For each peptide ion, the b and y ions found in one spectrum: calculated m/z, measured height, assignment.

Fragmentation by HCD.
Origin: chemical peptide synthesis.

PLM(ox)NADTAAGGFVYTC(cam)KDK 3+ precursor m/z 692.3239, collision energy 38
147.113	50	y1
211.144	32	b2
262.140	13	y2
358.180	25	b3
390.235	22	y3
457.226	8	y7^2
472.222	19	b4
543.260	19	b5
550.265	57	y4
559.271	9	y9^2
623.300	9	y11^2
651.313	60	y5
658.286	38	b6
759.334	25	b7
814.376	100	y6
830.371	20	b8
913.445	41	y7
1117.535	11	y9
1174.556	19	y10
1245.593	16	y11

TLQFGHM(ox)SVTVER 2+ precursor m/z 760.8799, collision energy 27
175.119	32	y1
215.139	32	b2
304.162	17	y2
343.198	64	b3
403.230	11	y3
487.740	26	y8^2
490.266	19	b4
504.278	39	y4
516.251	19	y9^2
547.287	10	b5
589.785	84	y10^2
603.346	14	y5
653.814	100	y11^2
684.346	35	b6
690.378	52	y6
710.356	37	y12^2
831.382	21	b7
837.413	45	y7
974.472	43	y8
1017.482	12	b9
1031.494	88	y9
1118.530	3	b10
1178.562	79	y10
1217.598	9	b11
1306.621	20	y11
1346.641	14	b12

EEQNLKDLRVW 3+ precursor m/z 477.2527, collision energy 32
205.097	14	y1
259.092	2	b2
304.166	7	y2
408.740	22	y6^2
460.267	22	y3
465.282	14	y7^2
522.303	21	y8^2
573.351	68	y4
586.333	15	y9^2
650.854	8	y10^2
688.378	100	y5
816.473	31	y6
929.557	6	y7
1043.600	3	y8

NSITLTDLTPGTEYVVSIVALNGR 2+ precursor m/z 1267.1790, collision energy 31
202.082	6	b2
232.140	3	y2
315.166	8	b3
346.183	8	y3
416.214	11	b4
459.267	5	y4
529.298	3	b5
530.305	12	y5
629.373	9	y6
630.346	4	b6
742.457	2	y7
745.373	5	b7
787.930	3	y15^2
829.489	8	y8
858.457	2	b8
928.557	7	y9
959.504	2	b9
1027.626	4	y10
1190.689	4	y11
1319.732	4	y12
1477.801	5	y14
1574.854	100	y15
1675.901	23	y16
1788.985	5	y17
1904.012	6	y18
1904.985	5	b18